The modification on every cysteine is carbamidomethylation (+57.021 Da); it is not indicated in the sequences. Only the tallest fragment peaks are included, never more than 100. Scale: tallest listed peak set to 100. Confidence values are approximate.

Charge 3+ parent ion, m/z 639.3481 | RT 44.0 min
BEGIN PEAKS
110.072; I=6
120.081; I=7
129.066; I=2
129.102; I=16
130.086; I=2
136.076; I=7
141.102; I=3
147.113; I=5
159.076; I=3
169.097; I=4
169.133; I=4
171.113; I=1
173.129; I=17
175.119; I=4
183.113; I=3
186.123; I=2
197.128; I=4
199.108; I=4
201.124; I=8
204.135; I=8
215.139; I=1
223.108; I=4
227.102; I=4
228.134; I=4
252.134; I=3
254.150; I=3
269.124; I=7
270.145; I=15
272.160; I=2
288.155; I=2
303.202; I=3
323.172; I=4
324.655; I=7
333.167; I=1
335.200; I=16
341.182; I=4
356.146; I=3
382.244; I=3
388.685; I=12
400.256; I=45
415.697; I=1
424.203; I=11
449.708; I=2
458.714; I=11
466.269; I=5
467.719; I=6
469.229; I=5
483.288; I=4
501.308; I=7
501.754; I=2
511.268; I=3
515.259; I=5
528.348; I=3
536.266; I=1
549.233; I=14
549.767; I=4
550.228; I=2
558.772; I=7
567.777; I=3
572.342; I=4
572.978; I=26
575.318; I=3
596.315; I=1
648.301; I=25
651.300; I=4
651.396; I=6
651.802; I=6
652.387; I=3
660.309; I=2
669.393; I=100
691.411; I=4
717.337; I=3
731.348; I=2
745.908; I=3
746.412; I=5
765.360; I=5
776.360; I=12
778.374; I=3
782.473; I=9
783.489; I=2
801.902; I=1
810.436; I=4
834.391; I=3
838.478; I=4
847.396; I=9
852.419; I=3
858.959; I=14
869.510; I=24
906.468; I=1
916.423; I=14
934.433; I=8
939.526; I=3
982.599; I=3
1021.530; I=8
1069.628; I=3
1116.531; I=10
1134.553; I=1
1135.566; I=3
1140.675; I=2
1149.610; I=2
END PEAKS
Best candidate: KM(ox)DSAVQASLSLPATPVGK (0.90)
Modifications: oxidation on M2 | Protein: Nuclear distribution protein nudE-like 1 (NDEL1, Q9GZM8) | Residues: 205-223 | Species: Homo sapiens
Ion assignments: 669.393 [y7], 400.256 [y4], 648.301 [b6], 869.510 [y9], 173.129 [SL-CO internal], 335.200 [y7 2+], 129.102 [y1-H2O], 270.145 [PAT internal], 549.233 [b5], 916.423 [b9-H2O], 388.685 [b7 2+], 776.360 [b7], 458.714 [b9-H2O 2+], 424.203 [b8 2+], 1116.531 [b11-H2O], 847.396 [b8], 782.473 [y8], 934.433 [b9], 201.124 [SL internal], 204.135 [y2], 501.308 [y5], 324.655 [b6 2+], 558.772 [b11-H2O 2+], 467.719 [b9 2+], 466.269 [PATPV internal], 147.113 [y1], 515.259 [b10-H2O 2+], 197.128 [PV internal], 572.342 [y6], 169.097 [PA internal], 199.108 [TP internal], 169.133 [PV-CO internal], 228.134 [VQ internal], 483.288 [y5-H2O], 1069.628 [y11], 254.150 [PVG internal], 982.599 [y10], 567.777 [b11 2+], 183.113 [SL-H2O internal], 382.244 [y4-H2O], 159.076 [SA internal], 303.202 [y3], 141.102 [PA-CO internal], 252.134 [PAT-H2O internal], 186.123 [y2-H2O], 288.155 [SLS internal], 272.160 [ASL internal], 1140.675 [y12], 130.086 [y1-NH3], 171.113 [AV internal], 1134.553 [b11]

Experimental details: This sample is of Homo sapiens origin. Fragmentation was carried out by HCD.